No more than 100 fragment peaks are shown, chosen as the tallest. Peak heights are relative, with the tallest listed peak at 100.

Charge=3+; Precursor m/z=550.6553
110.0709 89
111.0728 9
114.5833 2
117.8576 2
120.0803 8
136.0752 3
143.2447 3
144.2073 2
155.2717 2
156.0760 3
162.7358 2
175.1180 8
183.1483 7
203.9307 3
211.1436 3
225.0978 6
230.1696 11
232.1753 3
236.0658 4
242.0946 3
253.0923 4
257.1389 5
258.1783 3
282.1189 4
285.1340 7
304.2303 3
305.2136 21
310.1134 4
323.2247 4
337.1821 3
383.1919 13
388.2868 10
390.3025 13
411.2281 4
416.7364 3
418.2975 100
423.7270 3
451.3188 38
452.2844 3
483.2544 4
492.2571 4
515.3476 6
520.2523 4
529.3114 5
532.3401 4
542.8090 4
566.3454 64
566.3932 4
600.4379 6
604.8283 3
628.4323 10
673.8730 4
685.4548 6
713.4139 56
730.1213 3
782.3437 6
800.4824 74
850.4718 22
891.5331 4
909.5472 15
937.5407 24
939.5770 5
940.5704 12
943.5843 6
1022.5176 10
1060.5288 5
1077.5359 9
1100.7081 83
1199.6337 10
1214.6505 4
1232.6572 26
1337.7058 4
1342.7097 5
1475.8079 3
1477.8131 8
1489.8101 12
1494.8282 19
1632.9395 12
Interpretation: [+304.2071]-LPIGN[+0.9840]HFDK[+304.2071]
Reliability: confident
Close rivals: none
Molecular formula: C64[13C]14H122N14[15N]4O20 | Calculated mass: 1648.9434 Da | Explained intensity: 69% | Bond coverage: 8 of 8 | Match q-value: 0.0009 | Organism: Mus musculus | Measured neutral mass: 1648.944 Da | Residues whose order the peaks leave open: none
Peak labels:
- y1, 451.3188
- y2, 566.3454
- y3, 713.4139
- y4, 850.4718
- y5++, 483.2544
- y6, 1022.5176
- y8, 1232.6572
- b1, 418.2975
- b2, 515.3476
- b3, 628.4323
- b4, 685.4548
- b5, 800.4824
- b6, 937.5407
- b7++, 542.8090
- b8, 1199.6337
- y4-H2O++, 416.7364
- y8-H2O, 1214.6505
- a1, 390.3025
- a3, 600.4379
- a6, 909.5472
- int PI-CO, 183.1483
- int PI, 211.1436
- int N[+0.9840]H-CO, 225.0978
- int N[+0.9840]H, 253.0923
- int HF-CO, 257.1389
- int HF, 285.1340
- int GN[+0.9840]H, 310.1134
- int PIGN[+0.9840], 383.1919
- int PIGN[+0.9840]H, 520.2523
- H immonium, 110.0709
- F immonium, 120.0803
- cleaved tag, 305.2136
- H immonium isotope, 111.0728

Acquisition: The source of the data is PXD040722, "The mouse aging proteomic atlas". Organism of origin: Mus musculus. Sample conditions: strain: C57BL/6J; genotype: wild type; mixed in run: ages 6, 15, 24 and 30 months. For digestion, trypsin was used. The spectra were recorded on Orbitrap Fusion Lumos.